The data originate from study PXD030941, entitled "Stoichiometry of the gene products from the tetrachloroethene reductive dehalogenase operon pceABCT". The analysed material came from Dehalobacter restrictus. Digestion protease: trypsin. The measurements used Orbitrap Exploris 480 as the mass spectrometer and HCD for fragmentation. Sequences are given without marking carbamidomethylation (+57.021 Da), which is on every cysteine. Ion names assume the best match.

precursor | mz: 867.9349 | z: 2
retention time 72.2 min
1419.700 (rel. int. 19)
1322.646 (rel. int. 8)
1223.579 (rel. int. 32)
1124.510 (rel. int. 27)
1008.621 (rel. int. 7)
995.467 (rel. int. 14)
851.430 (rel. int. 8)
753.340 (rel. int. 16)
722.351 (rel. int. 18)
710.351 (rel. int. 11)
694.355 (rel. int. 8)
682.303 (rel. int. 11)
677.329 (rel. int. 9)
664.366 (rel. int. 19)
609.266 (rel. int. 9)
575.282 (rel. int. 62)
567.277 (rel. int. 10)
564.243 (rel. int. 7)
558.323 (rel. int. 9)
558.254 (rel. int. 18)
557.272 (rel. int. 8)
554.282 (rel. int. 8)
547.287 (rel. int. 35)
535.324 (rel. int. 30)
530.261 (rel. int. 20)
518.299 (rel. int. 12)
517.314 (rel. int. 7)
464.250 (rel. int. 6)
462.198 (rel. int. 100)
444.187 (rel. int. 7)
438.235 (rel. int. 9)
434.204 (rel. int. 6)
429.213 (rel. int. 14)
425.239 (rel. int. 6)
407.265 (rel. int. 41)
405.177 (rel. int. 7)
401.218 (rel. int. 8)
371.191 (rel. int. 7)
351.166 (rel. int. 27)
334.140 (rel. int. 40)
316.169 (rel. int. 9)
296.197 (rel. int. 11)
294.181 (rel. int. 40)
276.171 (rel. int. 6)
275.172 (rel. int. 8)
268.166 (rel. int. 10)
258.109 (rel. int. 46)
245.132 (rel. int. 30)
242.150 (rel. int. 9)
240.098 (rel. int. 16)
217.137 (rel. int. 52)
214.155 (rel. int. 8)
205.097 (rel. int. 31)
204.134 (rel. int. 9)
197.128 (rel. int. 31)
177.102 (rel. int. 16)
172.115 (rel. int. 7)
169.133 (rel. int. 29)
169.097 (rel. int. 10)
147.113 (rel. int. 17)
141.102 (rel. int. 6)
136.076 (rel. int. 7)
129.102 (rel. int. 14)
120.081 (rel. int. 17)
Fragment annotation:
m/z 147.113: y1
m/z 204.134: y2
m/z 275.172: y3
m/z 438.235: y4
m/z 567.277: y5
m/z 682.303: y6
m/z 753.340: y7
m/z 995.467: y9
m/z 1124.510: y10
m/z 1223.579: y11
m/z 1322.646: y12
m/z 1419.700: y13
m/z 710.351: y13++
m/z 245.132: b2
m/z 316.169: b3
m/z 129.102: y1-H2O
m/z 851.430: b8-H2O
m/z 217.137: a2
m/z 268.166: int APV
m/z 296.197: int PVV
m/z 425.239: int PVVE
m/z 554.282: int PVVEE
m/z 136.076: immonium Y
Suggested sequence: MIAPVVEELADEYAGK (99%)
Modifications: none
Formula: C77H123N17O26S
Precursor error: +0.4 ppm
From protein: Thioredoxin (trxA, A0A857DJF5)
Location: 39-54
Neutral mass: 1733.855 Da